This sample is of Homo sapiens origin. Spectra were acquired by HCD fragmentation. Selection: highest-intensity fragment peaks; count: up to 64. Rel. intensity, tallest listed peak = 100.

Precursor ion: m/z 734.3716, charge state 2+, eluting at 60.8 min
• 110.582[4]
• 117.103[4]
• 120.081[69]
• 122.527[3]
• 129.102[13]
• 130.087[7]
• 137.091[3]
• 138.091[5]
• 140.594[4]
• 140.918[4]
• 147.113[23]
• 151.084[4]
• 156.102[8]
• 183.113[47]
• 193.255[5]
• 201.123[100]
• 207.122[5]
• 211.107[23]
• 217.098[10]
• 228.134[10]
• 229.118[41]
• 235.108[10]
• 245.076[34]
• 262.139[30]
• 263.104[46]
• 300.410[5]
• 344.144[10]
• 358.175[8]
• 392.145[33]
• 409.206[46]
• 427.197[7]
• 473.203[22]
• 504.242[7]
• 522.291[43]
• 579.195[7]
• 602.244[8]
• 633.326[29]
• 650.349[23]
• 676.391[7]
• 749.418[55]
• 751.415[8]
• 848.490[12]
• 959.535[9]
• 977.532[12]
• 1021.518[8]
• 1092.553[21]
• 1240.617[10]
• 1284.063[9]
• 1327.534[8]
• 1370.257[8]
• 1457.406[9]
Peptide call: EVFDEVVQIFDK 0.99
Modified residues: none
Calculated monoisotopic mass: 1466.7293 Da
From protein: UMP-CMP kinase (CMPK1, P30085)
Stretches of unproven order: E1-V2
Annotated peaks:
• 110.582[4] "unassigned"
• 117.103[4] "unassigned"
• 120.081[69] "imm F"
• 122.527[3] "unassigned"
• 129.102[13] "y1-H2O"
• 130.087[7] "y1-NH3"
• 137.091[3] "unassigned"
• 138.091[5] "unassigned"
• 140.594[4] "unassigned"
• 140.918[4] "unassigned"
• 147.113[23] "y1"
• 151.084[4] "unassigned"
• 156.102[8] "unassigned"
• 183.113[47] "unassigned"
• 193.255[5] "unassigned"
• 201.123[100] "a2"
• 207.122[5] "unassigned"
• 211.107[23] "b2-H2O"
• 217.098[10] "unassigned"
• 228.134[10] "int. VQ"
• 229.118[41] "b2"
• 235.108[10] "int. FD-CO"
• 245.076[34] "int. DE"
• 262.139[30] "y2"
• 263.104[46] "int. FD"
• 300.410[5] "unassigned"
• 344.144[10] "int. DEV"
• 358.175[8] "b3-H2O"
• 392.145[33] "int. FDE"
• 409.206[46] "y3"
• 427.197[7] "unassigned"
• 473.203[22] "b4-H2O"
• 504.242[7] "int. QIFD"
• 522.291[43] "y4"
• 579.195[7] "unassigned"
• 602.244[8] "b5-H2O"
• 633.326[29] "y5-NH3"
• 650.349[23] "y5"
• 676.391[7] "unassigned"
• 749.418[55] "y6"
• 751.415[8] "unassigned"
• 848.490[12] "y7"
• 959.535[9] "unassigned"
• 977.532[12] "y8"
• 1021.518[8] "unassigned"
• 1092.553[21] "y9"
• 1240.617[10] "unassigned"
• 1284.063[9] "unassigned"
• 1327.534[8] "unassigned"
• 1370.257[8] "unassigned"
• 1457.406[9] "unassigned"